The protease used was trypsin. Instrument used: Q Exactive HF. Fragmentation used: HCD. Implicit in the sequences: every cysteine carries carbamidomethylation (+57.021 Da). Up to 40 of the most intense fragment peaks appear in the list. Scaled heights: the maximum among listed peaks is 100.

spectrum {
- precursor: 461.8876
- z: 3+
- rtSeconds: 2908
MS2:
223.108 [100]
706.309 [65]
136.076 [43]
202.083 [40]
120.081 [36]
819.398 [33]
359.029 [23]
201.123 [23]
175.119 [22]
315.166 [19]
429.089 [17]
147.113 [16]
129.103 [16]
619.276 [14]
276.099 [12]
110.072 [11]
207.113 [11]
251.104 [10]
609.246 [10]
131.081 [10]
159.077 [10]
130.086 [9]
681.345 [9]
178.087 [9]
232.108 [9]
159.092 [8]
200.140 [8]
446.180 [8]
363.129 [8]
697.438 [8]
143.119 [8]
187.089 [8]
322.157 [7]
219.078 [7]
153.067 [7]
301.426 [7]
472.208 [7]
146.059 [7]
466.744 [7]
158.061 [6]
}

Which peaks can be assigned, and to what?
- y1 +R, 175.119
- y3 +CH, 472.208
- y4 +F, 619.276
- y5 +S, 706.309
- y6 +L, 819.398
- y7++ +L, 466.744
- b2 +SY, 251.104
- a2, 223.108
- int. LS, 201.123
- int. SN, 202.083
- int. SNL, 315.166
- immonium H, 110.072
- immonium F, 120.081
- immonium Y, 136.076

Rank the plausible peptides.
SYSNLLSFCHR [99%]

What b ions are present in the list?
b2.

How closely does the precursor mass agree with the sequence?
Using the theoretical m/z of 461.8873, one obtains an error of +0.6 ppm.

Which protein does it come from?
Metaxin-2 (mtx2, Q6WFZ4), residues 238 to 248.